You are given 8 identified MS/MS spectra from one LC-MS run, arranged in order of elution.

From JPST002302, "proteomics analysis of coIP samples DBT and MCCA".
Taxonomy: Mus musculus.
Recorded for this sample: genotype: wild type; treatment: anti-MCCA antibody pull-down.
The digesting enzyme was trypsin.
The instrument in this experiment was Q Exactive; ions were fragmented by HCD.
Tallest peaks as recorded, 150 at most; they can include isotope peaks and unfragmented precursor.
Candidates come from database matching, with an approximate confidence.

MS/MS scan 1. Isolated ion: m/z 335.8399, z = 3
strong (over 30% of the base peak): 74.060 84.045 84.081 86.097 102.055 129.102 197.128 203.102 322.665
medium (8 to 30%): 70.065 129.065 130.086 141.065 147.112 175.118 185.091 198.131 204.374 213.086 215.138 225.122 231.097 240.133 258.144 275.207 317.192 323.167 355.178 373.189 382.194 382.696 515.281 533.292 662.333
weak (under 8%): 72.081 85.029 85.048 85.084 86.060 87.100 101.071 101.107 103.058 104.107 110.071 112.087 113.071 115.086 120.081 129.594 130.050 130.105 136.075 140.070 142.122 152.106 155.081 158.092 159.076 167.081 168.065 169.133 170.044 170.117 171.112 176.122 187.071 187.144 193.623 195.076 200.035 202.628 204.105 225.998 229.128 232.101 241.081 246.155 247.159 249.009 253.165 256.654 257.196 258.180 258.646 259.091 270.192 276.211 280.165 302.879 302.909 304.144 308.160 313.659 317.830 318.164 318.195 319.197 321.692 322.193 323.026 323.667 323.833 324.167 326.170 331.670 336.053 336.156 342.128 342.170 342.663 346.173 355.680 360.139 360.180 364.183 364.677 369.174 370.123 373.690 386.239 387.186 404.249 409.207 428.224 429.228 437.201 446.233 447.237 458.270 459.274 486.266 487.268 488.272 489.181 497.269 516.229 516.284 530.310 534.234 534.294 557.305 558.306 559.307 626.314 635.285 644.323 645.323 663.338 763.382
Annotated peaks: y1 (147.11), y1++ (74.06), y2 (275.21), y3 (404.25), y3++ (202.63), y4 (533.29), y5 (662.33), y5++ (331.67), y6 (763.38), y6++ (382.19), y1-H2O (129.10), y1-NH3 (130.09), y2-H2O (257.20), y2-NH3 (258.18), y2-NH3++ (129.59), y3-H2O (386.24), y3-H2O++ (193.62), y4-H2O (515.28), y4-H2O++ (258.14), y5-H2O (644.32), y5-H2O++ (322.67), y6-H2O++ (373.19), b2-H2O (225.12), b3-H2O (326.17), a1 (102.06), a2 (215.14), int TE-CO (203.10), int TE-H2O (213.09), int TE (231.10), int EE-H2O (241.08), int EE (259.09), int TEE-H2O (342.13), int TEE (360.14), int EEK-H2O (369.17), int EEK (387.19), int TEEE (489.18), int EEEK (516.23), Imm-E-H2O (84.05), Imm-K-NH3 (84.08), Imm-L/I (86.10), Imm-K (101.11), Imm-E-H2O 13C (85.05), Imm-K-NH3 13C (85.08), Imm-L/I 13C (87.10), a1 13C (103.06), int TE-CO 13C (204.11), int TE 13C (232.10), y4-H2O++ 13C (258.65), y2 13C (276.21), y5-H2O++ 13C (323.17), y5-H2O++ 13C2 (323.67), y6-H2O++ 13C (373.69), y6++ 13C (382.70), y4-H2O 13C (516.28), y4 13C (534.29), y5-H2O 13C (645.32), y5 13C (663.34)
Possible sequences:
- ELTEEEKK [near certain, 99%]
Modifications: none; Elemental formula: C42H72N10O18

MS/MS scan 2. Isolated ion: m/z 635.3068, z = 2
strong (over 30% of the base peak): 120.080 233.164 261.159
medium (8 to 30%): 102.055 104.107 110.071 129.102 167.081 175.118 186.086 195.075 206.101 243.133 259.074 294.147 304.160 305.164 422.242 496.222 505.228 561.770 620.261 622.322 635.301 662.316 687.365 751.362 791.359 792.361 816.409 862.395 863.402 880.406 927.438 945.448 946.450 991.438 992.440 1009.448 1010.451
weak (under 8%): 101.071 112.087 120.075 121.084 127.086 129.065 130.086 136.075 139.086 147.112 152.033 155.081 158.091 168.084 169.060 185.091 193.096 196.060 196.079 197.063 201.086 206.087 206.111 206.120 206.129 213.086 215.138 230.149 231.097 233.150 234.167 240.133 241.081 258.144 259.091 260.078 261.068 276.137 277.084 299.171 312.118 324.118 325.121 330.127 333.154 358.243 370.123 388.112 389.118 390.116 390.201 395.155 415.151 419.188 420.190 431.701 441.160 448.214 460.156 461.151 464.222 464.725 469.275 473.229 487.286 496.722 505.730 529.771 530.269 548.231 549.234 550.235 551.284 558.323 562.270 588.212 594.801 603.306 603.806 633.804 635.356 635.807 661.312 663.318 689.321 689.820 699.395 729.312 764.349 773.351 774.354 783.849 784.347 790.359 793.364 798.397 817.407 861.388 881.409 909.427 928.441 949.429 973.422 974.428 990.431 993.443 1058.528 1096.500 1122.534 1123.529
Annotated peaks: y1 (147.11), y2 (294.15), y3 (422.24), y4 (551.28), y5 (622.32), y6 (751.36), y7 (880.41), y8 (1009.45), y8++ (505.23), y9 (1122.53), y9++ (561.77), b2 (261.16), b3 (390.20), y1-H2O (129.10), y1-NH3 (130.09), y2-CH4SO (230.15), y2-H2O (276.14), y3-CH4SO (358.24), y4-CH4SO (487.29), y5-CH4SO (558.32), y6-CH4SO (687.37), y7-CH4SO (816.41), y7-H2O (862.40), y7-H2O++ (431.70), y8-CH4SO (945.45), y8-H2O (991.44), y8-CH4SO++ (473.23), y8-H2O++ (496.22), y9-CH4SO (1058.53), y9-CH4SO++ (529.77), a2 (233.16), precursor-CH4SO++ (603.31), precursor++ (635.30), int EA (201.09), int LE-CO (215.14), int EE-CO (231.10), int EK-H2O (240.13), int EE-H2O (241.08), int LE (243.13), int EK (258.14), int EE (259.09), int EEA-H2O (312.12), int EEA (330.13), Imm-E (102.06), Imm-F (120.08), Imm-F 13C (121.08), a2 13C (234.17), y8-H2O++ 13C (496.72), y8++ 13C (505.73), y9-CH4SO++ 13C (530.27), y9++ 13C (562.27), precursor-CH4SO++ 13C (603.81), precursor++ 13C (635.81), y7-CH4SO 13C (817.41), y7-H2O 13C (863.40), y7 13C (881.41), y8-CH4SO 13C (946.45), y8-H2O 13C (992.44), y8-H2O 13C2 (993.44), y8 13C (1010.45), y9 13C (1123.53)
Possible sequences:
- FLEEEAEKM[Oxidation]K [near certain, 99%]
Modifications: oxidation on M9; Elemental formula: C55H88N12O20S
Looks chimeric with: EM[Oxidation]EAELEDER, 2+, precursor 633.76. Ions: y1 (175.12), b2 (277.08), y2 (304.16), y3 (419.19), y4 (548.23), y5 (661.31), y6 (790.36), y7 (861.39), y8 (990.43)

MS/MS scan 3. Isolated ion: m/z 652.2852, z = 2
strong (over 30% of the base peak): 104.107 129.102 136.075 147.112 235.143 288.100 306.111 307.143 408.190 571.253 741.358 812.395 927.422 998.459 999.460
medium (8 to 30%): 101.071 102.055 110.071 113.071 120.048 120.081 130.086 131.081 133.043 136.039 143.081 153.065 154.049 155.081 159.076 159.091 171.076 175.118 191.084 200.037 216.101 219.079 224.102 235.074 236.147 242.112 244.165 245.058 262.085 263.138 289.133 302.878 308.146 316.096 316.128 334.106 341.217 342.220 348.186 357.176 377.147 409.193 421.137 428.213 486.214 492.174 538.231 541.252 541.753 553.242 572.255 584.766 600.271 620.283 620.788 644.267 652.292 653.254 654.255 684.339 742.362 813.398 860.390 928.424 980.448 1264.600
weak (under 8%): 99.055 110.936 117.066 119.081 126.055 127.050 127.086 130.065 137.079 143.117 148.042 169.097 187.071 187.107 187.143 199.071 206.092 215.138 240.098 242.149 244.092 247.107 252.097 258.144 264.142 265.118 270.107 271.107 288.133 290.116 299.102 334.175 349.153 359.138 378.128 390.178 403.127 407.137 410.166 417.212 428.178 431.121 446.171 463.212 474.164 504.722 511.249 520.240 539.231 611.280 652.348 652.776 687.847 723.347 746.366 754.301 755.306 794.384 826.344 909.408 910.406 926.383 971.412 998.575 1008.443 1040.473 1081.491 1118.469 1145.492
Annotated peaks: y1 (147.11), y2 (307.14), y3 (408.19), y4 (571.25), y5 (684.34), y6 (741.36), y7 (812.40), y8 (927.42), y9 (998.46), y10 (1145.49), b2 (159.08), b3 (306.11), b4 (377.15), b5 (492.17), y1-H2O (129.10), y1-NH3 (130.09), y2-H2O (289.13), y2-NH3 (290.12), y3-H2O (390.18), y4-H2O (553.24), y6-H2O (723.35), y7-H2O (794.38), y8-H2O (909.41), y9-H2O (980.45), y10-CH4SO (1081.49), b3-CH4SO (242.11), b3-H2O (288.10), b4-H2O (359.14), b5-CH4SO (428.18), b5-H2O (474.16), a2 (131.08), a4 (349.15), precursor-CH4SO++ (620.28), int AD (187.07), int M[Oxidation]A-CO (191.08), int M[Oxidation]A (219.08), int SM[Oxidation] (235.07), int AGL (242.15), int DAG (244.09), int YT-H2O (247.11), int TC[Carbamidomethyl] (262.09), int YT (265.12), int M[Oxidation]AD (334.11), int GLY (334.18), int DAGL (357.18), int SM[Oxidation]AD (421.14), int LYTC[Carbamidomethyl] (538.23), Imm-C(cam) (133.04), Imm-Y (136.08), Imm-Y 13C (137.08), y2 13C (308.15), y3 13C (409.19), int LYTC[Carbamidomethyl] 13C (539.23), y4 13C (572.26), precursor-CH4SO++ 13C (620.79), y6 13C (742.36), y7 13C (813.40), y8-H2O 13C (910.41), y8 13C (928.42), y9 13C (999.46)
Possible sequences:
- ASM[Oxidation]ADAGLYTC[Carbamidomethyl]K [near certain, 99%]
Modifications: oxidation on M3 and carbamidomethylation on C11; Elemental formula: C53H86N14O20S2
Looks chimeric with: WEEPYHDGGSK, 2+, precursor 652.78. Ions: b2 (316.13), y4 (348.19), y5 (463.21), y6 (600.27), y8 (860.39), y10 (1118.47)

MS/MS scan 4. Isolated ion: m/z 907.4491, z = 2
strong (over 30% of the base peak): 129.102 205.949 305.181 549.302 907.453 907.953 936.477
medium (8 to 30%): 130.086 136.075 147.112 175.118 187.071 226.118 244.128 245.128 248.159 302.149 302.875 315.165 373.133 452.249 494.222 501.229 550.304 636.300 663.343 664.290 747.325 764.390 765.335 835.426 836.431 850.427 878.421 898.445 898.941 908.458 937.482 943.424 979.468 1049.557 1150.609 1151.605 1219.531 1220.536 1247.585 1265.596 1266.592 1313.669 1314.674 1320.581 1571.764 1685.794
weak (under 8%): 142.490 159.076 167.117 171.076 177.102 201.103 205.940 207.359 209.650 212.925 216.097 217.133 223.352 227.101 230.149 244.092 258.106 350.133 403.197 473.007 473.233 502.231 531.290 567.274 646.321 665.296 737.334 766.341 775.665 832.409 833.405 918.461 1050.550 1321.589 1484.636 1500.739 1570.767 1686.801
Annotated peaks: y1 (147.11), y2 (248.16), y3 (305.18), y4 (452.25), y5 (549.30), y6 (663.34), y7 (764.39), y8 (835.43), y9 (936.48), y10 (1049.56), y11 (1150.61), y12 (1313.67), y15 (1570.77), y16 (1685.79), b2 (244.13), b3 (315.17), b5 (501.23), b6 (664.29), b7 (765.34), b8 (878.42), b9 (979.47), b12 (1265.60), y1-H2O (129.10), y1-NH3 (130.09), y2-H2O (230.15), y5-H2O (531.29), y6-NH3 (646.32), y9-H2O (918.46), b2-H2O (226.12), b2-NH3 (227.10), b7-H2O (747.33), b11-H2O++ (567.27), b12-H2O (1247.59), a5 (473.23), a6 (636.30), a8 (850.43), precursor-H2O++ (898.45), precursor-NH3++ (898.94), precursor++ (907.45), int GT (159.08), int DA (187.07), int TN (216.10), int PF-CO (217.13), int DAG (244.09), int PF (245.13), int AGE (258.11), int PFG (302.15), int GEY (350.13), int DAGE (373.13), int PFGT (403.20), Imm-Y (136.08), b5 13C (502.23), y5 13C (550.30), b6 13C (665.30), b7 13C (766.34), y8 13C (836.43), precursor++ 13C (907.95), precursor++ 13C2 (908.46), y9 13C (937.48), y11 13C (1151.61), b12 13C (1266.59), y12 13C (1314.67), y15 13C (1571.76), y16 13C (1686.80)
Possible sequences:
- KDAGEYTITATNPFGTK [near certain, 99%]
Modifications: none; Elemental formula: C80H124N20O28

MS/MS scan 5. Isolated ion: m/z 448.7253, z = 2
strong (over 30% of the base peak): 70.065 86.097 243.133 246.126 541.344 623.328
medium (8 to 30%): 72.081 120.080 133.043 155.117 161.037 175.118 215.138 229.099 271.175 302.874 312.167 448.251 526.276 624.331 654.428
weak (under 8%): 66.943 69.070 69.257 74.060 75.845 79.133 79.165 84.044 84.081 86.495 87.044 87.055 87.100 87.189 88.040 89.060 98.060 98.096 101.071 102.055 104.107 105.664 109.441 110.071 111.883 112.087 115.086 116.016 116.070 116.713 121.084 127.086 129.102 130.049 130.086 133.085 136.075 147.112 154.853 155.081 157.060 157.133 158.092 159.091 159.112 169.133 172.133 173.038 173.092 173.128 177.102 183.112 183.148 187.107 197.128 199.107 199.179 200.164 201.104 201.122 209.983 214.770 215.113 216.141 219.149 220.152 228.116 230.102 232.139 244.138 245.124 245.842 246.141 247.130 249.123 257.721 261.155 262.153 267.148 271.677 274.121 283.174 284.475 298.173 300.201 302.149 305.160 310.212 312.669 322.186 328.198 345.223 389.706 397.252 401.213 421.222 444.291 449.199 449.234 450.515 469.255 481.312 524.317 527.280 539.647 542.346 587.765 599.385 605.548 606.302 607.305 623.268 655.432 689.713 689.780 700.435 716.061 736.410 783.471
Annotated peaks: y1 (175.12), y2 (322.19), y3 (469.26), y4 (526.28), y5 (623.33), y5++ (312.17), y6 (736.41), b2 (274.12), y1-NH3 (158.09), y2-NH3 (305.16), y5-NH3 (606.30), a1 (133.04), a2 (246.13), int PG-CO (127.09), int PG (155.08), int PGF (302.15), Imm-P (70.07), Imm-L/I (86.10), Imm-R-NH3 (112.09), Imm-F (120.08), Imm-F 13C (121.08), a2 13C (247.13), y5++ 13C (312.67), y4 13C (527.28), y5-NH3 13C (607.31), y5 13C (624.33)
Possible sequences:
- C[Carbamidomethyl]LPGFFR [near certain, 99%]
Modifications: carbamidomethylation on C1; Elemental formula: C42H61N11O9S

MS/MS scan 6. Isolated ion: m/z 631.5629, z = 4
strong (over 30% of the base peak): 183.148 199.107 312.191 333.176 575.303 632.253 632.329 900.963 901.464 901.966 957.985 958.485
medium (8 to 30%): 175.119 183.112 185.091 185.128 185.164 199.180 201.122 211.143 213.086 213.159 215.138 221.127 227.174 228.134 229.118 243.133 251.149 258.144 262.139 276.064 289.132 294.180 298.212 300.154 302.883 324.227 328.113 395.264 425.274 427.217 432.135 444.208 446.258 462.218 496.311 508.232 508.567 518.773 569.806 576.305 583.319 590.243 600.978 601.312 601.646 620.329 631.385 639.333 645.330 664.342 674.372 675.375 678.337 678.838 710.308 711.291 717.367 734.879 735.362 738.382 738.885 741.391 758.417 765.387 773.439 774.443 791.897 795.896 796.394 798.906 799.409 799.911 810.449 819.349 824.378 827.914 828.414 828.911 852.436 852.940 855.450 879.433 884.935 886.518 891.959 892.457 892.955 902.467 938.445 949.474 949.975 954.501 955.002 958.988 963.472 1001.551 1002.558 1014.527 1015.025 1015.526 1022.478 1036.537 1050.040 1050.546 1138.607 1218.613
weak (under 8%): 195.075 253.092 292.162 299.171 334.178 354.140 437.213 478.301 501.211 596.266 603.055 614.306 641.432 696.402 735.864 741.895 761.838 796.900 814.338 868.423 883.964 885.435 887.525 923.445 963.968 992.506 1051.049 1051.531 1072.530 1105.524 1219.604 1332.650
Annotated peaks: y3 (333.18), y4 (462.22), y5 (575.30), y6 (674.37), y7 (773.44), y8 (886.52), y9 (1001.55), y10 (1138.61), y10++ (569.81), y11++ (620.33), y13++ (741.39), y14++ (798.91), y15++ (855.45), y17++ (954.50), b2 (213.09), b3 (328.11), b7 (814.34), b13++ (761.84), b13+++ (508.23), b14++ (819.35), y2-H2O (258.14), y4-H2O (444.21), b2-H2O (195.08), a2 (185.09), int IEG (300.15), int THD (354.14), int PTID (427.22), int PDC[Carbamidomethyl]K (501.21), y3 13C (334.18), b13+++ 13C (508.57), y5 13C (576.31), y6 13C (675.38), y13++ 13C (741.90), y7 13C (774.44), y14++ 13C (799.41), y14++ 13C2 (799.91), y8 13C (887.53), y17++ 13C (955.00), y9 13C (1002.56)
Possible sequences:
- DPDC[Carbamidomethyl]KPTIDLETHDIVVIEGEK [near certain, 99%]
Modifications: carbamidomethylation on C4; Elemental formula: C108H175N27O40S
Looks chimeric with: TPILAINPIDRPGEPENLHIADK, 4+, precursor 631.59. Ions: b2 (199.11), y2 (262.14), b3 (312.19), b4 (425.27), y4 (446.26), b5 (496.31), y5 (583.32), y6 (696.40), y7 (810.45), y9 (1036.54)

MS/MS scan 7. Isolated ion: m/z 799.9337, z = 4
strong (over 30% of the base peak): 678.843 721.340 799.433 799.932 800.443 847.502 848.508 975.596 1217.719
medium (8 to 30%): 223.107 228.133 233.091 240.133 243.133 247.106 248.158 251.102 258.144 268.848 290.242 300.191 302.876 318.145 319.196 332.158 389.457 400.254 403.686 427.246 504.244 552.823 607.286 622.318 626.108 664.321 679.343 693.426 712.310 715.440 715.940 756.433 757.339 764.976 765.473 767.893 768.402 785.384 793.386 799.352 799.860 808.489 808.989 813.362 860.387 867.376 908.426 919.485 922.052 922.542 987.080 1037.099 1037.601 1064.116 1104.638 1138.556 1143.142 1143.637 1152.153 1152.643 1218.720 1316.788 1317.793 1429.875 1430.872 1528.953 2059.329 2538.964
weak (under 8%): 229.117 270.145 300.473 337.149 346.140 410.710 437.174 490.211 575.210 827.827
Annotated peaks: y4 (400.25), y7 (693.43), y9 (847.50), y10 (975.60), y11 (1104.64), y11++ (552.82), y12 (1217.72), y13 (1316.79), y14 (1429.88), y14++ (715.44), y15 (1528.95), y15++ (764.98), y16++ (808.49), y18++ (922.05), y20++ (1037.10), b2 (251.10), y23-NH3++ (1143.14), b2-H2O (233.09), b3-H2O (332.16), b5-H2O (504.24), a2 (223.11), precursor++++ (799.93), int NL (228.13), int EK-H2O (240.13), int LE (243.13), int EK (258.14), int LSV (300.19), y14++ 13C (715.94), y15++ 13C (765.47), y16++ 13C (808.99), y9 13C (848.51), y20++ 13C (1037.60), y23-NH3++ 13C (1143.64), y12 13C (1218.72), y13 13C (1317.79), y14 13C (1430.87)
Possible sequences:
- YSVTATNSAGTATENLSVIVLEKPGPPVGPVK [very likely, 90%]
Modifications: none; Elemental formula: C142H234N36O47

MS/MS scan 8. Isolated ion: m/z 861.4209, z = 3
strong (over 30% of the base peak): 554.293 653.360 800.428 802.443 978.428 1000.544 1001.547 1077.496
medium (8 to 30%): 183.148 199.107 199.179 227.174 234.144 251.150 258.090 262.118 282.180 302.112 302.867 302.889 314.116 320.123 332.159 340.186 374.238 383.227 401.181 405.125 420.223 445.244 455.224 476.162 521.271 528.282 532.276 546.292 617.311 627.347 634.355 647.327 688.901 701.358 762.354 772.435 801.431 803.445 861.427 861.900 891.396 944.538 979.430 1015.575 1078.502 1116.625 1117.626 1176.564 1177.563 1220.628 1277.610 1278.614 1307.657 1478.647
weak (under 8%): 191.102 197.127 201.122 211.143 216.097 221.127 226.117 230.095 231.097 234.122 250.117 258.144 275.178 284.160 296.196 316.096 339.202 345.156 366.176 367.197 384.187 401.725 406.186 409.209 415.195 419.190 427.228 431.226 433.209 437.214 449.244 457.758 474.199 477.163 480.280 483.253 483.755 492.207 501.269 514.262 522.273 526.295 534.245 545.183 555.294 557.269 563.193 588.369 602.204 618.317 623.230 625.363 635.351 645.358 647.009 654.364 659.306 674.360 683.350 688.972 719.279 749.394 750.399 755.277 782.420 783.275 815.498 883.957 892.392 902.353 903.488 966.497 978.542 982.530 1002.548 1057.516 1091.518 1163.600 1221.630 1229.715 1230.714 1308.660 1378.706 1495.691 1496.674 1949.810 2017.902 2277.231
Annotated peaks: y2 (234.14), y3 (420.22), y4 (521.27), y5 (634.36), y7 (802.44), y7++ (401.73), y8 (903.49), y9 (1000.54), y10 (1163.60), y11 (1220.63), y12 (1307.66), y13 (1378.71), b2 (197.13), b6 (483.25), b7 (554.29), b8 (653.36), b9 (800.43), b11 (1057.52), y9-H2O (982.53), y20-NH3++ (1077.50), b8-H2O (635.35), b9-H2O (782.42), a7 (526.30), a8 (625.36), a9 (772.44), int AGS (216.10), int PAG (226.12), int PAI (282.18), int PTPA (367.20), int TPAI (383.23), int PAGSA (384.19), int PC[Carbamidomethyl]M[Oxidation] (405.13), int GYPT (419.19), int PAGSAA (455.22), int PC[Carbamidomethyl]M[Oxidation]A (476.16), int PTPAI (480.28), int PC[Carbamidomethyl]M[Oxidation]AS (563.19), int PC[Carbamidomethyl]M[Oxidation]A 13C (477.16), y4 13C (522.27), b7 13C (555.29), b8 13C (654.36), b9 13C (801.43), y7 13C (803.45), y9 13C (1001.55), y9 13C2 (1002.55), y11 13C (1221.63), y12 13C (1308.66)
Possible sequences:
- VPAGSAAVFPC[Carbamidomethyl]M[Oxidation]ASGYPTPAITWSK [near certain, 99%]
Modifications: carbamidomethylation on C11 and oxidation on M12; Elemental formula: C117H176N28O34S2
Looks chimeric with: FNTEITAENLTINLK, 2+, precursor 860.96. Ions: b2 (262.12), y3 (374.24), b4 (492.21), y5 (588.37), y7 (815.50), y8 (944.54), y9 (1015.58), y10 (1116.63), y11 (1229.72)